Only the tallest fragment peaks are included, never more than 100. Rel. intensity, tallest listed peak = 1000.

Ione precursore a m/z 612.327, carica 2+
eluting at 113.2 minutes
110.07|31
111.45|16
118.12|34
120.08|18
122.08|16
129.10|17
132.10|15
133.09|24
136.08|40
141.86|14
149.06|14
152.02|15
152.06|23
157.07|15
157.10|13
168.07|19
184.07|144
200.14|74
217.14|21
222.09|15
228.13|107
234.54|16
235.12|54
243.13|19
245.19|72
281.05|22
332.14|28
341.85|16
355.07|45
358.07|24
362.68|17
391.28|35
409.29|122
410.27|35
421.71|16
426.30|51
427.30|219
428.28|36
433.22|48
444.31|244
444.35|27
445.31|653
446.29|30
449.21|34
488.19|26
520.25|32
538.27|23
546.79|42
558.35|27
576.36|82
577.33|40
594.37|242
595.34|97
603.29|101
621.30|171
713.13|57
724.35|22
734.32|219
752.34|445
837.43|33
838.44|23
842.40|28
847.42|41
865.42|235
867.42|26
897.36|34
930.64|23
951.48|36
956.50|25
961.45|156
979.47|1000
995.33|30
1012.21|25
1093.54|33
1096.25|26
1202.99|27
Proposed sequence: HPDVATMLNIL
ID confidence: confident
Molecular formula: C54H90N14O16S
Calculated mass: 1222.6380 Da
Backbone bonds with an ion: 8 of 10
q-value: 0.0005
Explained peaks: 110.07 imm. H, 132.10 y1+, 200.14 int. LN-CO, 228.13 int. LN, 235.12 b2+, 245.19 y2+, 332.14 b3-H2O+, 433.22 b8++, 449.21 b4+, 520.25 b5+, 603.29 b6-H2O+, 621.30 b6+, 724.35 a7+, 734.32 b7-H2O+, 752.34 b7+, 837.43 a8+, 847.42 b8-H2O+, 865.42 b8+, 951.48 a9+, 961.45 b9-H2O+, 979.47 b9+

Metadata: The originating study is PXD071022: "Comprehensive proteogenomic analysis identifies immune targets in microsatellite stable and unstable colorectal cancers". The sample under study is from Homo sapiens. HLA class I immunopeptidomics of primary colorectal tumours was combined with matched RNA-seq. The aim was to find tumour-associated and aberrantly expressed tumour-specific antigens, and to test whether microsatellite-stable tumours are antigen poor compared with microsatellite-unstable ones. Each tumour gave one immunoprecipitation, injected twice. Recorded for this sample: material: primary tumor tissue (rectum); clinical group: rectum adenocarcinoma; extract: HLA class I peptides (W6/32 immunoprecipitation). A protease was not used on the sample before the peptides were measured. Spectra were acquired on Orbitrap Ascend.